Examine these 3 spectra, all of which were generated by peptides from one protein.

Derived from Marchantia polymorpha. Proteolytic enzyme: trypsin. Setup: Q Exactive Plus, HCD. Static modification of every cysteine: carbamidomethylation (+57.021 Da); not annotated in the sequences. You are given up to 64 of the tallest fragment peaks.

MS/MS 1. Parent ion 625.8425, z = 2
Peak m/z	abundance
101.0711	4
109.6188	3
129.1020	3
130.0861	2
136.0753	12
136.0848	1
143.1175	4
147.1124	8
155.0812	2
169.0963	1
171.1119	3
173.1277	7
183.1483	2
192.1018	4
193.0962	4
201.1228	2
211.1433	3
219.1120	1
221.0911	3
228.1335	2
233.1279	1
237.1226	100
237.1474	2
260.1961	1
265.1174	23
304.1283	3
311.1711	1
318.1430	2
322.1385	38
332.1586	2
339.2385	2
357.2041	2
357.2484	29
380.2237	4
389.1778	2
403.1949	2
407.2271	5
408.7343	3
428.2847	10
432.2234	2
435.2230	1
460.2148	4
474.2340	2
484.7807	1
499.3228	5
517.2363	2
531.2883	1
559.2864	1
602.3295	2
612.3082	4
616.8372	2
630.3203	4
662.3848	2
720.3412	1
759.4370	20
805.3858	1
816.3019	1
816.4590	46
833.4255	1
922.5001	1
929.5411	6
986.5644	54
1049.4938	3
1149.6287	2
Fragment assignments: 147.1124 = y1; 260.1961 = y2; 357.2484 = y3; 428.2847 = y4; 499.3228 = y5; 662.3848 = y6; 759.4370 = y7; 380.2237 = y7^2; 816.4590 = y8; 408.7343 = y8^2; 929.5411 = y9; 986.5644 = y10; 1149.6287 = y11; 265.1174 = b2; 322.1385 = b3; 435.2230 = b4; 129.1020 = y1-18; 130.0861 = y1-17; 339.2385 = y3-18; 304.1283 = b3-18; 474.2340 = b5-18; 805.3858 = b8-18; 237.1226 = a2; 407.2271 = a4; 616.8372 = precursor-18^2; 143.1175 = internal-GL-28; 155.0812 = internal-GP; 169.0963 = internal-AP; 171.1119 = internal-GL; 183.1483 = internal-PI-28; 193.0962 = internal-YG-28; 211.1433 = internal-PI; 221.0911 = internal-YG; 228.1335 = internal-GLG; 318.1430 = internal-GPY; 332.1586 = internal-PYA; 389.1778 = internal-GPYA; 403.1949 = internal-PYAA; 136.0753 = imm(Y)
Candidate: TYGLGPYAAPIK (firm, 99%)

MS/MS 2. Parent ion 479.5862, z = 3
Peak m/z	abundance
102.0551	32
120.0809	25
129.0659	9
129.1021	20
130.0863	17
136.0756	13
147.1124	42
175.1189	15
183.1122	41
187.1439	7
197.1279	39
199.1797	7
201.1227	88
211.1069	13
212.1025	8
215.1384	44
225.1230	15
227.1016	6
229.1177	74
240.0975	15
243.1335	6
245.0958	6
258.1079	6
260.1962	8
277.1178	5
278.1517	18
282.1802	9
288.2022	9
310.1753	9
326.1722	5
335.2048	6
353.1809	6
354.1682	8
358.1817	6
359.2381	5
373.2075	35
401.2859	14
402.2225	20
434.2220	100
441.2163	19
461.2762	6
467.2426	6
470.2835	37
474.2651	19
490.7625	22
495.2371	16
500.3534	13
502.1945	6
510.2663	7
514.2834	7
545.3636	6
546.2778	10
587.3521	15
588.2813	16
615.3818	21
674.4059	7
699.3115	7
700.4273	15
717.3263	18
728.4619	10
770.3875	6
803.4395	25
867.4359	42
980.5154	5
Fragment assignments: 147.1124 = y1; 373.2075 = y3; 510.2663 = y4; 770.3875 = y6; 867.4359 = y7; 434.2220 = y7^2; 980.5154 = y8; 490.7625 = y8^2; 229.1177 = b2; 129.1021 = y1-18; 130.0863 = y1-17; 803.4395 = y7-64; 402.2225 = y7-64^2; 546.2778 = y9-18^2; 211.1069 = b2-18; 310.1753 = b3-18; 102.0551 = a1; 201.1227 = a2; 215.1384 = internal-EL-28; 225.1230 = internal-EL-18; 227.1016 = internal-PE; 243.1335 = internal-EL; 245.0958 = internal-PM[Oxidation]; 495.2371 = internal-PM[Oxidation]LH
Candidate: EVVELPM[Oxidation]LHPEK (firm, 99%)

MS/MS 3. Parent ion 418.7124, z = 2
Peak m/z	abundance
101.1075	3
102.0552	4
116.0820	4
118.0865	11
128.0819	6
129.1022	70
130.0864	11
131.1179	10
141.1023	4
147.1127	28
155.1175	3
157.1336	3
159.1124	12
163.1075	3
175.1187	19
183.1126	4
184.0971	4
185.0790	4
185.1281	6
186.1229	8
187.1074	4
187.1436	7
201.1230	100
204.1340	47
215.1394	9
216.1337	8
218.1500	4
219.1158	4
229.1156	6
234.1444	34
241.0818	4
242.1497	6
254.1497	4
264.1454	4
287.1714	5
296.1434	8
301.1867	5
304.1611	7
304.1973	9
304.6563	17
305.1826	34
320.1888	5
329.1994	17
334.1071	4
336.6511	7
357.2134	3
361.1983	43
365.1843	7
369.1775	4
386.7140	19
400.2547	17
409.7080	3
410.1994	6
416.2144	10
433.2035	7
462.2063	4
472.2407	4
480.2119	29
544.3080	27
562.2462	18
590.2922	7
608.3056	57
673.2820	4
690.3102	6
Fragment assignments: 147.1127 = y1; 218.1500 = y2; 365.1843 = y3; 480.2119 = y4; 608.3056 = y5; 304.6563 = y5^2; 361.1983 = y6^2; 229.1156 = b2; 357.2134 = b3; 472.2407 = b4; 690.3102 = b6; 129.1022 = y1-18; 130.0864 = y1-17; 301.1867 = y3-64; 416.2144 = y4-64; 462.2063 = y4-18; 544.3080 = y5-64; 590.2922 = y5-18; 296.1434 = y5-17^2; 329.1994 = y6-64^2; 673.2820 = b6-17; 336.6511 = b6-18^2; 201.1230 = a2; 386.7140 = precursor-64^2; 409.7080 = precursor-18^2; 410.1994 = precursor-17^2; 334.1071 = internal-DM[Oxidation]A; 101.1075 = imm(K)
Candidate: DIKDM[Oxidation]AK (firm, 99%)

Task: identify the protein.
AAA+ ATPase domain-containing protein (AXG93_4324s1190, A0A176W1N3).

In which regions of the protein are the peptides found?
TYGLGPYAAPIK (28-39), DIKDMAK (44-50), EVVELPMLHPEK (182-193).

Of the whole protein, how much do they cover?
Residues covered: 31; residues in the protein: 426; coverage: 7%.